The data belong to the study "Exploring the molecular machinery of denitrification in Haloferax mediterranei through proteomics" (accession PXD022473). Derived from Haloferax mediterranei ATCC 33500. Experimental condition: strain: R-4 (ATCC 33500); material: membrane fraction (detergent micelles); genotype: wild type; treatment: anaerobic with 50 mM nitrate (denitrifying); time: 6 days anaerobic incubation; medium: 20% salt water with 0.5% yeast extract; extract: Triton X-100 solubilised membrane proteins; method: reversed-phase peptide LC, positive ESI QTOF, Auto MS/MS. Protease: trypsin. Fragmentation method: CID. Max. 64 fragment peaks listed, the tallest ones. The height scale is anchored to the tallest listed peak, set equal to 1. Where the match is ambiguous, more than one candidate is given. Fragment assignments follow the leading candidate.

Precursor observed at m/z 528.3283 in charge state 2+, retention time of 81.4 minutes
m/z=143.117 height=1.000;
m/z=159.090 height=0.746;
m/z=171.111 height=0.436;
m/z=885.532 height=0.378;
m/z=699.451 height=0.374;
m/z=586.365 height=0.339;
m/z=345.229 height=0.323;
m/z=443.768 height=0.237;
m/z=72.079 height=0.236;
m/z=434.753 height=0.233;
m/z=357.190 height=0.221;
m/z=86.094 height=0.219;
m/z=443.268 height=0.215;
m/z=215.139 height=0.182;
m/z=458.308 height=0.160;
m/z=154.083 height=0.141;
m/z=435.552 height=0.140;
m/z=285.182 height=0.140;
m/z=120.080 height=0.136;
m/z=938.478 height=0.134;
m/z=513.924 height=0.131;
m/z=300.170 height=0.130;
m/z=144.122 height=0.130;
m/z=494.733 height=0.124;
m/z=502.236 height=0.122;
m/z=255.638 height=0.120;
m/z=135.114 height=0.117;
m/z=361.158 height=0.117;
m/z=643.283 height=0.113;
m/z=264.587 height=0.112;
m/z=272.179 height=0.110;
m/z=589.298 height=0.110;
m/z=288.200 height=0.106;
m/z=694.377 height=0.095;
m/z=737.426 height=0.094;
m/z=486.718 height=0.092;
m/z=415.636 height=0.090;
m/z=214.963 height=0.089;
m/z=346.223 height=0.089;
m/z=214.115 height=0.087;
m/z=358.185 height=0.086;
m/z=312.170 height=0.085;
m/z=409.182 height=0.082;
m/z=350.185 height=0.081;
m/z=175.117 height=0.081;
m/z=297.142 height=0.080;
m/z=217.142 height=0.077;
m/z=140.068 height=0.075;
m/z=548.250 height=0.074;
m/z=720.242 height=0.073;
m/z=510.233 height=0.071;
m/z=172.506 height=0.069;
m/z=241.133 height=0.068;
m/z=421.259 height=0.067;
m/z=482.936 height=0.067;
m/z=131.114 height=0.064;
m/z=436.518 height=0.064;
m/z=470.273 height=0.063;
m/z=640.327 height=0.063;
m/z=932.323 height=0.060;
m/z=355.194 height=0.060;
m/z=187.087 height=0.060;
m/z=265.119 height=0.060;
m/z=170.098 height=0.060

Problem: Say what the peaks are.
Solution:
72.079 → V immonium
86.094 → L/I immonium
143.117 → a2
159.090 → W immonium
171.111 → b2
175.117 → y1
288.200 → y2
300.170 → int(WL)
345.229 → y3
357.190 → b3
434.753 → y7-NH3(2+)
443.268 → y7(2+)
443.768 → y7(2+) M+1
458.308 → y4
470.273 → b4
586.365 → y5
699.451 → y6
885.532 → y7

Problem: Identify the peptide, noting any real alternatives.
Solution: AVWLQLGIR
Confidence: strong
Other possibilities: none

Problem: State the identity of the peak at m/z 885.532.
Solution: m/z 885.532 represents y7, namely the last 7 residues (WLQLGIR), charge 1+.